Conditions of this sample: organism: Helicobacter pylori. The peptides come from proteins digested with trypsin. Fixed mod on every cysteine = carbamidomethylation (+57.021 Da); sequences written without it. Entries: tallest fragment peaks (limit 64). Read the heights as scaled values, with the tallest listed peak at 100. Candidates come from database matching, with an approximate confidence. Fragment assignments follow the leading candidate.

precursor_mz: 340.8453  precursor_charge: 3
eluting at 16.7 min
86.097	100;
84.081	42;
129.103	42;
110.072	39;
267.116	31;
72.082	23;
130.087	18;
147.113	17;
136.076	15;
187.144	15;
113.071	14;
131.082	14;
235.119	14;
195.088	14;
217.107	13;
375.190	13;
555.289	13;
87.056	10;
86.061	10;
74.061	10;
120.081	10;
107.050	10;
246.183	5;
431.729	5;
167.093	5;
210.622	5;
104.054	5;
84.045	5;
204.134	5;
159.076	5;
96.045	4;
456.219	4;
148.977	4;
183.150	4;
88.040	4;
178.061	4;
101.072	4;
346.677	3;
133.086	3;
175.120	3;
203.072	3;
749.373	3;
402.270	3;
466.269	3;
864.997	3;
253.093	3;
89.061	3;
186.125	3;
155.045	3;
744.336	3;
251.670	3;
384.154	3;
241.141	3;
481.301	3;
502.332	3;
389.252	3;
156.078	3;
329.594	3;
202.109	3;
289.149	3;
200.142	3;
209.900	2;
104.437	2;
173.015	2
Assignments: y1 +K 147.113, y1^2+ 74.061, y2 +G 204.134, y4 +DH 456.219, y5 +V 555.289, y6^2+ +H 346.677, y7 +G 749.373, y7^2+ 375.190, y8^2+ +I 431.729, b2 +GT 159.076, y1-H2O 129.103, y1-NH3 130.087, y2-H2O 186.125, a2 131.082, int(GH-CO) 167.093, int(GH) 195.088, int(DH) 253.093, imm V 72.082, imm K-NH3 84.081, imm L/I 86.097, imm D 88.040, imm H 110.072
Ranking:
1. GTIGHVDHGK (0.99)
Calculated mass: 1019.5148 Da | Share of listed intensity explained: 61% | Cleavages seen: 7 of 9 | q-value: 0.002 | Protein's organism: Helicobacter pylori | Stretches of unproven order: G1-T2, D7-H8